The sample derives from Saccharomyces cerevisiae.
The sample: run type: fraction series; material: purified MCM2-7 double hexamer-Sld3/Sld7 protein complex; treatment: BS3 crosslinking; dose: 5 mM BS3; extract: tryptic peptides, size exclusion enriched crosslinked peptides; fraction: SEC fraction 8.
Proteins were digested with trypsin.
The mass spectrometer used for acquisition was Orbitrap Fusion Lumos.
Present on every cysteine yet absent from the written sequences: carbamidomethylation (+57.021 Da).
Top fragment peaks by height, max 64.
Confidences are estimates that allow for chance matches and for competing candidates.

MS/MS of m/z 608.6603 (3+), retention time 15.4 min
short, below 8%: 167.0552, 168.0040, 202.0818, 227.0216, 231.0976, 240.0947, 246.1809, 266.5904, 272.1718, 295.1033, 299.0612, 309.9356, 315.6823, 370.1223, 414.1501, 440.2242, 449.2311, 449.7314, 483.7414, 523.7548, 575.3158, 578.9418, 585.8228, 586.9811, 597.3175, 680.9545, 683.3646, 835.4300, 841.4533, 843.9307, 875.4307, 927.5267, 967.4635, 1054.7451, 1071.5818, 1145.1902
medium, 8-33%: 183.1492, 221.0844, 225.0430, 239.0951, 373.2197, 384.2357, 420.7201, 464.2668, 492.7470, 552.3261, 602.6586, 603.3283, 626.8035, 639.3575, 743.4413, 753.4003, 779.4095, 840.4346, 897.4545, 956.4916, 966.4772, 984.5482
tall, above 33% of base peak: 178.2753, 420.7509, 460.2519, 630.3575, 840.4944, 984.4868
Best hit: VRQPASNSGSPIK(ac)STPR
Confidence: probable
Modifications: acetylation on K13; Molecular formula: C76H130N26O26; Monoisotopic mass: 1822.9650 Da; Matched intensity: 68%; Species: Saccharomyces cerevisiae; Residues the ladder does not order: V1-Q3, P4-A5, P16-R17
Identified fragments:
  272.1718 y2
  373.2197 y3
  460.2519 y4
  630.3575 y5
  315.6823 y5++
  743.4413 y6
  840.4944 y7
  420.7509 y7++
  927.5267 y8
  464.2668 y8++
  984.5482 y9
  1071.5818 y10
  384.2357 b3
  552.3261 b5
  639.3575 b6
  753.4003 b7
  840.4346 b8
  420.7201 b8++
  897.4545 b9
  449.2311 b9++
  984.4868 b10
  492.7470 b10++
  440.2242 b9-H2O++
  966.4772 b10-H2O
  967.4635 b10-NH3
  483.7414 b10-H2O++
  956.4916 a10
  602.6586 precursor-H2O+++
  202.0818 internal SN
  449.7314 b9++ iso1